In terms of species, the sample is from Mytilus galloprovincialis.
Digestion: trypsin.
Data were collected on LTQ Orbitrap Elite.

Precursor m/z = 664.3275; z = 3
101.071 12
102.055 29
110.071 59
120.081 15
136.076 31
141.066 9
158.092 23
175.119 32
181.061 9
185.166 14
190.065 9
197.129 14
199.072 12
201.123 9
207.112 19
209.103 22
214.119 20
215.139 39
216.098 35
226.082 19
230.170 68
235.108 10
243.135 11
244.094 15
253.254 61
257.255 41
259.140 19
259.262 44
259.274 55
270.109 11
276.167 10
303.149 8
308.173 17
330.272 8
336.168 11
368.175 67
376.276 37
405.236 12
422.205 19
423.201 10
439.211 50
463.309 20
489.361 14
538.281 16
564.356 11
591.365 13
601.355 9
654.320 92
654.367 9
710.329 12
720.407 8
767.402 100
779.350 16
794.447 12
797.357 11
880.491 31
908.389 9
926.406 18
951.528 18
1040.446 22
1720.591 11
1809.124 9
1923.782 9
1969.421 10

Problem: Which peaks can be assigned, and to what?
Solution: 175.119 [y1 +R], 276.167 [y2 +T], 654.320 [y5 +SQY], 767.402 [y6 +L], 880.491 [y7 +L], 951.528 [y8 +A], 368.175 [b3 +MVH], 439.211 [b4 +A], 538.281 [b5 +V], 710.329 [b7 +DG], 797.357 [b8 +S], 926.406 [b9 +E], 1040.446 [b10 +N], 158.092 [y1-NH3], 259.140 [y2-NH3], 422.205 [y3-NH3], 779.350 [b8-H2O], 908.389 [b9-H2O], 201.123 [LS internal], 209.103 [HA internal], 216.098 [SQ internal], 226.082 [EN-H2O internal], 244.094 [EN internal], 308.173 [VHA internal], 423.201 [HAVD internal], 101.071 [immonium Q], 102.055 [immonium E], 110.071 [immonium H], 136.076 [immonium Y]

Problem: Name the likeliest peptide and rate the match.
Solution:
1. MVHAVDGSENALLSQYTR: near certain, 99%

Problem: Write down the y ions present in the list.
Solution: y1, y2, y5, y6, y7 and y8.

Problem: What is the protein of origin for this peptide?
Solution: Kynurenine---oxoglutarate transaminase / cysteine-S-conjugate beta-lyase / glutamine (MGAL_10B066677, A0A8B6CIR3), residues 126 to 143.

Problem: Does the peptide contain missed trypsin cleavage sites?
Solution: Zero.

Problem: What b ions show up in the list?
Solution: b3, b4, b5, b7, b8, b9 and b10.